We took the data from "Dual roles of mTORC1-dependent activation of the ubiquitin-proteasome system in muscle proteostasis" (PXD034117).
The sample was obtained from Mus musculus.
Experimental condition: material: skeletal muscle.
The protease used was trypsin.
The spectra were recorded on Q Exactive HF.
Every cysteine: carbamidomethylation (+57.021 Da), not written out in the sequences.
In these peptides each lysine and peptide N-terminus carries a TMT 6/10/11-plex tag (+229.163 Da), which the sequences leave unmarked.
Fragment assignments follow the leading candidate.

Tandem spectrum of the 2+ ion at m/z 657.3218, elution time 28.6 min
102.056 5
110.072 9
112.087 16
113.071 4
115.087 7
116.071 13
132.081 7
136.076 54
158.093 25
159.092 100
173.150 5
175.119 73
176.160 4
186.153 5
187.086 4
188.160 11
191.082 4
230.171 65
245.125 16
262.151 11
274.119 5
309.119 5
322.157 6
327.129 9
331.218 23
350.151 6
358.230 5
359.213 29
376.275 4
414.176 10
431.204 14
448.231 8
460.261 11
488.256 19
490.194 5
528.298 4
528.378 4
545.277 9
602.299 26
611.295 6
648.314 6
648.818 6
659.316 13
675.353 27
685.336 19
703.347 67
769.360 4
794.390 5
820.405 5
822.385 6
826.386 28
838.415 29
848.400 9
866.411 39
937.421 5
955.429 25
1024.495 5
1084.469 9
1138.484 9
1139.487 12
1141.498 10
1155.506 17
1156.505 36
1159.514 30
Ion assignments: y1 +R at 175.12, y2 +S at 262.15, y3 +W at 448.23, y4 +Y at 611.30, y6 +GT at 769.36, y7 +G at 826.39, y8 +E at 955.43, b1 +E at 359.21, b2 +E at 488.26, b3 +G at 545.28, b4 +G at 602.30, b5 +T at 703.35, b6 +Y at 866.41, y1-NH3 at 158.09, y2-NH3 at 245.13, y3-NH3 at 431.20, y8-H2O at 937.42, b5-H2O at 685.34, b6-H2O at 848.40, a1 at 331.22, a2 at 460.26, a5 at 675.35, a6 at 838.42, prec-H2O²⁺ at 648.31, int(WS) at 274.12, int(YW-CO) at 322.16, int(YW) at 350.15, immonium E at 102.06, immonium R-NH3 at 112.09, immonium Y at 136.08, immonium W at 159.09, intact tag at 230.17, prec-H2O²⁺+i at 648.82
Proposed peptides:
#1 EEGGTYWSR: 0.99
Chemical formula: C55[13C]4H85N14[15N]O19
Mass error: +3.0 ppm
Explained intensity: 74%
Protein: Titin (Ttn, A2ASS6)
Residues: 17428-17436
Species: Mus musculus